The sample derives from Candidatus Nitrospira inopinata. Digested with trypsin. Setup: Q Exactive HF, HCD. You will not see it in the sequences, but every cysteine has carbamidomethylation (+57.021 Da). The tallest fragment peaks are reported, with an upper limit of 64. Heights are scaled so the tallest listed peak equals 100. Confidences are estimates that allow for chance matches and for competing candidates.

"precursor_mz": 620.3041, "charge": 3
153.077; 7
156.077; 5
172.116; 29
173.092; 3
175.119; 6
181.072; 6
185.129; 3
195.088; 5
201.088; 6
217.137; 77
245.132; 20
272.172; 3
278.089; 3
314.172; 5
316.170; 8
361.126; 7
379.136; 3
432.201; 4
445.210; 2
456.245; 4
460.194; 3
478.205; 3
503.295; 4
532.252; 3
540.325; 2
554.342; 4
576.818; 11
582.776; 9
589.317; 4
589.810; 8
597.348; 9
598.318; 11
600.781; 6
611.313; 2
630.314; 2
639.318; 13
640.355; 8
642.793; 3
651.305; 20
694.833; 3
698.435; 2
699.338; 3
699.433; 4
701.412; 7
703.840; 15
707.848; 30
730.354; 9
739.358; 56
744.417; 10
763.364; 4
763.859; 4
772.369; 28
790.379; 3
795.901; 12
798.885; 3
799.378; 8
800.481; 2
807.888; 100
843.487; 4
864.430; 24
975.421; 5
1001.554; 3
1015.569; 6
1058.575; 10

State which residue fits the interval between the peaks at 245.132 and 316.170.
The gap amounts to 71.038; the matching residue is alanine (A) at residue mass 71.037.

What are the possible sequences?
MLAELTCERDQSLRH [0.99]

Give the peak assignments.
[(156.08, "y1"), (640.36, "y5"), (456.25, "y7++"), (600.78, "y9++"), (651.31, "y10++"), (707.85, "y11++"), (772.37, "y12++"), (807.89, "y13++"), (864.43, "y14++"), (245.13, "b2"), (316.17, "b3"), (445.21, "b4"), (642.79, "y10-NH3++"), (699.34, "y11-NH3++"), (763.36, "y12-H2O++"), (763.86, "y12-NH3++"), (798.89, "y13-H2O++"), (799.38, "y13-NH3++"), (217.14, "a2"), (173.09, "int(AE-CO)"), (185.13, "int(LA)"), (201.09, "int(AE)"), (314.17, "int(LAE)")]

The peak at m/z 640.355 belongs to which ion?
That peak, m/z 640.355, is y5: the last 5 residues (QSLRH), charge 1+.

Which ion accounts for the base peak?
m/z 807.888 represents y13++, namely the last 13 residues (AELTCERDQSLRH), charge 2+.

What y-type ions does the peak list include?
y1, y5, y7, y9, y10, y11, y12, y13 and y14.

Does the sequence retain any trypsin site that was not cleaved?
The count is 2, after R9 and R14.